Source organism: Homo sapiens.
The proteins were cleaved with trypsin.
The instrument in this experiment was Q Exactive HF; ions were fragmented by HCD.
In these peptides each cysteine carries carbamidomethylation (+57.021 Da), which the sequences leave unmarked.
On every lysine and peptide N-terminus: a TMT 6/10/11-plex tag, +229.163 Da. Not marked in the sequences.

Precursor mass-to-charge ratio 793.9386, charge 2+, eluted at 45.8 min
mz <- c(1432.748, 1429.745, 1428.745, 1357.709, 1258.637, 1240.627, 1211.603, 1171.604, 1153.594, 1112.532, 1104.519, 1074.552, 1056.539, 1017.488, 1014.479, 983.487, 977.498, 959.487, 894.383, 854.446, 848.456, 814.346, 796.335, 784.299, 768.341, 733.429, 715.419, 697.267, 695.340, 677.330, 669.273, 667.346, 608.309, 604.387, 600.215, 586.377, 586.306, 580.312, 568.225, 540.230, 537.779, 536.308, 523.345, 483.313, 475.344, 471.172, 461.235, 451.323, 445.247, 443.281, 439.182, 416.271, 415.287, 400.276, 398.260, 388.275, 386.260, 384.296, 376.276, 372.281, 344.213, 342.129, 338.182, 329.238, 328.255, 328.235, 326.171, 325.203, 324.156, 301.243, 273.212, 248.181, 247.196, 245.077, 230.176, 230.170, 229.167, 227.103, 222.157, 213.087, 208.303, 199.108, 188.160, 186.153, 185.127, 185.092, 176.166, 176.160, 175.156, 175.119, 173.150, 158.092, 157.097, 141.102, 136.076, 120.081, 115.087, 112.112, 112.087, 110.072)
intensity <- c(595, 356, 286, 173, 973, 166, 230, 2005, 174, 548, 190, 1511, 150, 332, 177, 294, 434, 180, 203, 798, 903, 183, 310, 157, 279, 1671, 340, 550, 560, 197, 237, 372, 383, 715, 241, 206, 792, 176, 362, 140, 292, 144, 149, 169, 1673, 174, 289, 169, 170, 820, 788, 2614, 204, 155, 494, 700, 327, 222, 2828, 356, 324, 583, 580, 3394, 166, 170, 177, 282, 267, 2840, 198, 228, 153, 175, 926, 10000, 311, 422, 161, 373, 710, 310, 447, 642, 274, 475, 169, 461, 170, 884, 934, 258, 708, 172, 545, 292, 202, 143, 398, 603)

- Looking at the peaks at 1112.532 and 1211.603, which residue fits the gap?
  The two peaks differ by 99.071; this matches valine (V), residue mass 99.068.

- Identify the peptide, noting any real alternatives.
  VSPPEDEEVK
Conf.: 99%
Other contenders: none in contention

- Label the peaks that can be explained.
  157.097: int SP-CO
185.092: int SP
199.108: int PE-CO
227.103: int PE
230.170: intact tag
245.077: int ED
301.243: a(1)
324.156: int PPE
329.238: b(1)
342.129: int PED
376.276: y(1)
388.275: a(2)
398.260: b(2)-H2O
416.271: b(2)
439.182: int PPED
471.172: int PEDE
475.344: y(2)
537.779: y(7)++
568.225: int PPEDE
586.306: y(8)++
586.377: y(3)-H2O
600.215: int PEDEE
604.387: y(3)
697.267: int PPEDEE
715.419: y(4)-H2O
733.429: y(4)
848.456: y(5)
854.446: b(6)
959.487: y(6)-H2O
977.498: y(6)
983.487: b(7)
1056.539: y(7)-H2O
1074.552: y(7)
1112.532: b(8)
1153.594: y(8)-H2O
1171.604: y(8)
1211.603: b(9)
1240.627: y(9)-H2O
1258.637: y(9)

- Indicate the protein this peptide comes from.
  SURP and G-patch domain-containing protein 1 (SUGP1, Q8IWZ8), residues 255 to 264.

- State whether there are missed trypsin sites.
  Zero missed sites.

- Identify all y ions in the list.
  y1, y2, y3, y4, y5, y6, y7, y8 and y9.

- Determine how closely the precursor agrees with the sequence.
  Calc. m/z 793.9375, error +1.4 ppm.